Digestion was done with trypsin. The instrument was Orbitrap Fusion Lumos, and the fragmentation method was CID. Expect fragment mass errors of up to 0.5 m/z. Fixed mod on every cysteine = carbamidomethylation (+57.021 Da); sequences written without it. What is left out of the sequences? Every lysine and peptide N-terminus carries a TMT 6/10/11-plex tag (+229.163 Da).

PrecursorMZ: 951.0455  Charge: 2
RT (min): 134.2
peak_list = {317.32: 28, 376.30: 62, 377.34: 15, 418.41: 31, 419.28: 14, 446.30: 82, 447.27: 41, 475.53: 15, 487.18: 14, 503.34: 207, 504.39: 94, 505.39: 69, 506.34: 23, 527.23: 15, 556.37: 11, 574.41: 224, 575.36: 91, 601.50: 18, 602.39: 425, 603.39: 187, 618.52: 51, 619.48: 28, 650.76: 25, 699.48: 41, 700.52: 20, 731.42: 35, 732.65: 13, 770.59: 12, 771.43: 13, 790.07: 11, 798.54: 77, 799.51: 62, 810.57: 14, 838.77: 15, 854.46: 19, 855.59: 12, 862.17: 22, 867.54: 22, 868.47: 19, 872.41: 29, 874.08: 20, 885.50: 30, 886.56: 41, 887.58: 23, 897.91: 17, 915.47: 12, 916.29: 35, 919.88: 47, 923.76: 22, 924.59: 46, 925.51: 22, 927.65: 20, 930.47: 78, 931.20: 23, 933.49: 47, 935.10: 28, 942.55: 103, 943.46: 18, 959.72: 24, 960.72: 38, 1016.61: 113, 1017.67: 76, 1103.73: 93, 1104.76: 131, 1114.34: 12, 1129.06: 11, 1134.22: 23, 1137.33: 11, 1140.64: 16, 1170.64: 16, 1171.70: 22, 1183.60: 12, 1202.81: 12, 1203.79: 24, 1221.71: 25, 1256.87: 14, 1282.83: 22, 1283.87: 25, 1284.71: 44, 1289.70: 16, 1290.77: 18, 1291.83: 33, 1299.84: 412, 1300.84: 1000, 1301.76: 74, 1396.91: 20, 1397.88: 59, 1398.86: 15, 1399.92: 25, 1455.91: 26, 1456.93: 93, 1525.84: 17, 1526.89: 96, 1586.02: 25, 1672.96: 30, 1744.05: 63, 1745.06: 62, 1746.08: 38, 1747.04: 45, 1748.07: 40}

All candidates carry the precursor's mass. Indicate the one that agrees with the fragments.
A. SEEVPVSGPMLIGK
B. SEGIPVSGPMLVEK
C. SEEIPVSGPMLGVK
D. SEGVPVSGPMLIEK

D - SEGVPVSGPMLIEK.

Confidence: 99%
Ions assigned: 317.32: b1+; 376.30: y1+; 377.34: y1+ isotope; 418.41: a2+; 446.30: b2+; 503.34: b3+; 504.39: b3+ isotope; 505.39: y2+; 506.34: y2+ isotope; 574.41: a4+; 602.39: b4+; 603.39: b4+ isotope; 618.52: y3+; 699.48: b5+; 700.52: b5+ isotope; 731.42: y4+; 798.54: b6+; 867.54: b7-H2O+; 885.50: b7+; 924.59: b8-H2O+; 925.51: b8-H2O+ isotope; 959.72: y6+; 1016.61: y7+; 1017.67: y7+ isotope; 1103.73: y8+; 1170.64: b10+; 1282.83: y10-NH3+; 1283.87: b11+; 1299.84: y10+; 1455.91: y12+; 1525.84: b13+